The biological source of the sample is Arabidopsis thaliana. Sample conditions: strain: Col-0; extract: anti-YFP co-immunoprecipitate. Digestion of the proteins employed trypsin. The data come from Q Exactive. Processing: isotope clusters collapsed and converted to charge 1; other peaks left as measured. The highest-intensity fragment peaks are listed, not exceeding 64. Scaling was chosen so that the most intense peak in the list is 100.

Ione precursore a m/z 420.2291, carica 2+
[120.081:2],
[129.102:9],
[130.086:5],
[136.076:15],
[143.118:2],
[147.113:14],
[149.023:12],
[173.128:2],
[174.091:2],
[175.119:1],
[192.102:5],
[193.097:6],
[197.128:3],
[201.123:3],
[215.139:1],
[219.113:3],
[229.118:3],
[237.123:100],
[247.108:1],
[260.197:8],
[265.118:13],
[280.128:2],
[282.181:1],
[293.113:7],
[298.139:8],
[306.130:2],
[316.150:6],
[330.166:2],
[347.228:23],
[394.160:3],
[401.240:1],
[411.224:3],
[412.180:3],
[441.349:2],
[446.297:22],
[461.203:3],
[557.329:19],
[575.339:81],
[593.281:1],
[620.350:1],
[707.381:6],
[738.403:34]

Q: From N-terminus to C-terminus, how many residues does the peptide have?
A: 7 residues long.

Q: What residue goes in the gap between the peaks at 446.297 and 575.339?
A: The gap comes to 129.042. The residue that fits is glutamate (E), residue mass 129.043.

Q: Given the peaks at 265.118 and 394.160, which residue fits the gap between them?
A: That is a gap of 129.042, so it matches glutamate (E) (residue mass 129.043).

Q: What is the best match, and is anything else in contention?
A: TYEVSLK [high, 99%]

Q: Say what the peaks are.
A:
y1 147.113
y2 260.197
y3 347.228
y4 446.297
y5 575.339
y6 738.403
b2 265.118
b3 394.160
y1-H2O 129.102
y1-NH3 130.086
y4-NH3++ 215.139
y5-H2O 557.329
b2-H2O 247.108
a2 237.123
prec-H2O++ 411.224
int(SL-CO) 173.128
int(SL) 201.123
int(EV) 229.118
int(YE) 293.113
int(EVS-H2O) 298.139
int(EVS) 316.150
immonium Y 136.076

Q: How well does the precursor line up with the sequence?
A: The calculated value is m/z 420.2291, and the resulting error is 0.0 ppm.

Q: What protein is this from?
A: DNA damage-binding protein 1a (DDB1A, Q9M0V3), residues 192 to 198 (shared; other genes: 5).